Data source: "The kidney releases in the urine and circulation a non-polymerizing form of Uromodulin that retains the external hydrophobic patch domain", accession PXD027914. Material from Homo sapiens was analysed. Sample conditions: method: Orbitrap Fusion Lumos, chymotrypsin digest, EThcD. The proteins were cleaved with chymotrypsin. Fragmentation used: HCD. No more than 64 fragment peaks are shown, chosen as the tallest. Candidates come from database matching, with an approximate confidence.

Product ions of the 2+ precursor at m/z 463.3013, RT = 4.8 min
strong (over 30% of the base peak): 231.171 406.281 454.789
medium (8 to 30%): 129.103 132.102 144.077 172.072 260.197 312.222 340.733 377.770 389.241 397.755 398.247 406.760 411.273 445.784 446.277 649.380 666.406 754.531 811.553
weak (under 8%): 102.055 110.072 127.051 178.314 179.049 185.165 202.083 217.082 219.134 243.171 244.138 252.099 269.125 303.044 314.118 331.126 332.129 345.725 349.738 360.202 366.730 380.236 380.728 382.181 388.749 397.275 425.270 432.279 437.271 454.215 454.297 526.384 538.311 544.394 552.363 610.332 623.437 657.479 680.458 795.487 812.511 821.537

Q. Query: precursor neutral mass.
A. 924.588 Da, where the mass equals 2 times (m/z − 1.00728).

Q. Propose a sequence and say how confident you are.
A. NGPIRKKL
Conf.: firm, 99%

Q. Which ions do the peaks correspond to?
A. y1 (132.10), a2 (144.08), b2 (172.07), y2-NH3 (243.17), b3-NH3 (252.10), y2 (260.20), b3 (269.13), y6++ (377.77), b7-H2O++ (388.75), b7-NH3++ (389.24), b7++ (397.76), y7++ (406.28), parent-H2O++ (454.30), parent-NH3++ (454.79), y4-H2O (526.38), b5 (538.31), y4 (544.39), internal-PIRKK (623.44), b6-NH3 (649.38), y5 (657.48), b6 (666.41), y6 (754.53), y7 (811.55)

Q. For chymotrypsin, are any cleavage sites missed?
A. Missed cleavages: none.

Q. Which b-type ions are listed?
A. b2, b3, b5, b6 and b7.